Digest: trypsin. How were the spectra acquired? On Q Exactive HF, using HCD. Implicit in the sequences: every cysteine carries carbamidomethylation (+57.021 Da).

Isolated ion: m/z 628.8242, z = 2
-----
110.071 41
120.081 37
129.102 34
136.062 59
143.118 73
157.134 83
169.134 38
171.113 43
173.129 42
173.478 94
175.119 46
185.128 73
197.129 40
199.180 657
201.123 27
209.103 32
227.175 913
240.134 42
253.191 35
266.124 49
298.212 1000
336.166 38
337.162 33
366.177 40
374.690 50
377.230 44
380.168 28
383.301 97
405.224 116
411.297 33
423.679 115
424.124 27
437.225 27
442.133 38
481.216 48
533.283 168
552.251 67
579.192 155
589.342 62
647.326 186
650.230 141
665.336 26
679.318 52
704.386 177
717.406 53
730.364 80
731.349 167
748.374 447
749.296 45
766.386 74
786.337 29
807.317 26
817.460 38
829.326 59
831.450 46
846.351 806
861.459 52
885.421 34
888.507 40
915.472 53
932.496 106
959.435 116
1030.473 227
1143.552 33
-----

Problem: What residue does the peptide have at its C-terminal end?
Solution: Threonine, written T.

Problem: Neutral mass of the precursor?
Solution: 1255.634 Da, found by subtracting 1.00728 from the m/z and multiplying the difference by 2.

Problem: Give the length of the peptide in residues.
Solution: Length: 11 residues.

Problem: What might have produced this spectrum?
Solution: LLALPVAHQNT[Phospho]
Confidence in the match: very strong, 99%
Alternative assignments: none

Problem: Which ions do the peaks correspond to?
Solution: Imm-H (110.071) | int(VA-CO) (143.118) | int(LA-CO) (157.134) | int(PV-CO) (169.134) | int(VA) (171.113) | int(LA) (185.128) | int(PV) (197.129) | a2 (199.180) | int(AH) (209.103) | b2 (227.175) | int(HQ) (266.124) | b3 (298.212) | int(AHQ) (337.162) | y7-H3PO4^2 (374.690) | int(HQN) (380.168) | a4 (383.301) | int(PVAH) (405.224) | b4 (411.297) | y7^2 (423.679) | y3-H2O (424.124) | y3 (442.133) | y4-H3PO4 (481.216) | int(PVAHQ) (533.283) | y5-H3PO4 (552.251) | y4 (579.192) | int(PVAHQN) (647.326) | y5 (650.230) | y7-H3PO4 (748.374) | y6 (749.296) | y7-NH3 (829.326) | y7 (846.351) | y8-H3PO4 (861.459) | y9-H3PO4 (932.496) | y8 (959.435) | y9 (1030.473) | y10 (1143.552)